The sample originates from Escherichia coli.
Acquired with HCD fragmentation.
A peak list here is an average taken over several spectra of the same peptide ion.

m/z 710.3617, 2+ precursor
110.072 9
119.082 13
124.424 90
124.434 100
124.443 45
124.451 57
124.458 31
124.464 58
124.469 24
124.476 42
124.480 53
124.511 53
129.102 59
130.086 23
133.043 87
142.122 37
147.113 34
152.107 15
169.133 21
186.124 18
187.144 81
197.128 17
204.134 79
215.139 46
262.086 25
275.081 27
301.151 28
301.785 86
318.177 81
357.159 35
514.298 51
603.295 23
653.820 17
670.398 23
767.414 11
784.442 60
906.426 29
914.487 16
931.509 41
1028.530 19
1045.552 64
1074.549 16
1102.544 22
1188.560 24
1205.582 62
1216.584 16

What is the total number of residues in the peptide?
Residue count: 12.

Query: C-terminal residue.
Lysine, i.e. K.

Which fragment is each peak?
  147.113 y1
  204.134 y2
  318.177 y3
  514.298 y5
  670.398 y6
  784.442 y7
  931.509 y8
  1045.552 y9
  1205.582 y10
  603.295 y10^2
  653.820 y11^2
  215.139 b2
  906.426 b7
  1102.544 b9
  1216.584 b10
  129.102 y1-H2O
  130.086 y1-NH3
  186.124 y2-H2O
  301.151 y3-NH3
  767.414 y7-NH3
  914.487 y8-NH3
  1028.530 y9-NH3
  1188.560 y10-NH3
  197.128 b2-H2O
  357.159 b3-H2O
  187.144 a2
  1074.549 a9
  262.086 int. TC(+57.02)
  275.081 int. C(+57.02)N
  133.043 imm. C(cam)

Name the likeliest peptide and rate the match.
LTC(+57.02)NFNRPVNGK [firm]

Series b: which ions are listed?
b2, b7, b9 and b10.